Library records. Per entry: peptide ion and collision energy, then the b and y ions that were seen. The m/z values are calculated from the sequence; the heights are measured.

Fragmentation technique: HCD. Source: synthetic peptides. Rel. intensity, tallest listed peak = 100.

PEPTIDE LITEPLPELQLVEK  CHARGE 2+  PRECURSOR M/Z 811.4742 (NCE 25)
[
147.113[2] y1;
227.175[26] b2;
276.155[7] y2;
328.223[12] b3;
375.224[4] y3;
457.266[18] b4;
478.277[8] y8++;
488.308[3] y4;
554.318[3] b5;
583.345[42] y10++;
616.366[2] y5;
647.866[4] y11++;
667.403[7] b6;
698.390[11] y12++;
729.451[3] y6;
754.932[2] y13++;
955.546[45] y8;
1068.630[5] y9;
1134.641[1] b10;
1165.683[100] y10;
1247.725[1] b11;
1294.725[8] y11;
1346.793[2] b12;
1395.773[24] y12
]

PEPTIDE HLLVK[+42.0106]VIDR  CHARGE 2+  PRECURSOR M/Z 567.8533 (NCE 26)
[
175.119[9] y1;
251.150[67] b2;
290.146[3] y2;
364.234[13] b3;
386.240[11] y6++;
403.230[3] y3;
463.303[7] b4;
499.324[3] y8++;
502.298[5] y4;
633.408[3] b5;
672.404[15] y5;
732.477[3] b6;
771.472[27] y6;
845.561[2] b7;
884.556[100] y7;
960.588[5] b8;
997.640[28] y8
]

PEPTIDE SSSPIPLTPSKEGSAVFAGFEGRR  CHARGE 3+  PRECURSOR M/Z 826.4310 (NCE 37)
[
175.071[3] b2;
175.119[29] y1;
262.103[4] b3;
359.156[12] b4;
388.242[8] y3;
396.709[1] y7++;
470.243[2] y8++;
472.240[3] b5;
598.812[2] y11++;
627.323[12] y12++;
664.353[2] y5;
691.844[10] y13++;
721.374[3] y6;
755.892[7] y14++;
792.411[3] y7;
799.408[12] y15++;
847.934[92] y16++;
898.458[28] y17++;
939.480[3] y8;
955.000[12] y18++;
1003.526[100] y19++;
1038.548[1] y9;
1060.068[4] y20++;
1108.595[6] y21++;
1109.585[6] y10;
1152.111[2] y22++;
1196.617[1] y11;
1253.639[5] y12;
1382.681[2] y13;
1694.861[2] y16
]

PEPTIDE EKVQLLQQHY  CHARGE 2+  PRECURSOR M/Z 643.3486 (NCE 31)
[
182.081[28] y1;
258.145[37] b2;
319.140[100] y2;
357.213[81] b3;
447.199[25] y3;
485.272[11] b4;
514.780[2] y8++;
552.812[25] b9++;
575.257[33] y4;
578.827[26] y9++;
598.356[9] b5;
688.341[67] y5;
711.440[5] b6;
801.425[63] y6;
839.499[4] b7;
929.484[44] y7;
967.557[11] b8;
1028.552[68] y8
]

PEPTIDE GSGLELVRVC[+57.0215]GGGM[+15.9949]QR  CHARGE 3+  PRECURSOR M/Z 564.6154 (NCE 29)
[
145.061[4] b2;
175.119[2] y1;
202.082[2] b3;
315.166[4] b4;
391.158[2] y7++;
444.209[2] b5;
518.742[18] y9++;
536.284[7] b10++;
557.293[2] b6;
564.795[20] b11++;
568.277[33] y10++;
621.277[5] y6;
624.819[53] y11++;
689.340[100] y12++;
745.882[9] y13++;
774.393[26] y14++;
880.376[2] y8
]

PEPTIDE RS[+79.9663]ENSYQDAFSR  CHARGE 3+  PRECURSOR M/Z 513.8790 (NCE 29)
[
175.119[9] y1;
262.151[12] y2;
327.616[8] b5++;
362.175[5] y6++;
409.219[28] y3;
443.706[4] y7++;
480.257[42] y4;
567.192[17] b4;
595.283[100] y5;
654.224[45] b5;
723.342[81] y6;
817.288[7] b6;
886.405[5] y7;
1060.373[2] b8
]